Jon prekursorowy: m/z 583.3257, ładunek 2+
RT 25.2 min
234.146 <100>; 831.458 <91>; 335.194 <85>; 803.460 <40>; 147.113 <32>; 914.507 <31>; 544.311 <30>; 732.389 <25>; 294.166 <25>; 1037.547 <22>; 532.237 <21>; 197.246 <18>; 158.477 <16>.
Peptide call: RHHLSTVTSK
Confidence in the match: confident, 99%
Modifications: none
Chemical formula: C49H84N18O15
Theoretical neutral mass: 1164.6364 Da
Precursor error: +0.4 ppm
Bond coverage: 6 of 9
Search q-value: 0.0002
Protein: Protein zwilch homolog (ZWILCH, Q9H900)
Position in protein: 192-201
Residues the ladder does not order: R1-H2, H3-L4, S5-T6
Peak identities: y1 147.113; y2 234.146; b2 294.166; y3 335.194; b4 544.311; b6 732.389; a7 803.460; b7 831.458; b8-H2O 914.507

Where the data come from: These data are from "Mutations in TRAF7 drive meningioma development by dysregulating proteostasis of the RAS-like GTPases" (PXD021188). organism=Homo sapiens. The study asks how loss of the E3 ubiquitin ligase TRAF7, mutated in meningioma, rewires the proteome of primary meningeal cells. These shotgun proteome runs likely compare TRAF7 knockdown (shTRAF7) with GFP control knockdown (shGFP), in triplicate. Protein cleavage by trypsin. These spectra were measured on Q Exactive HF.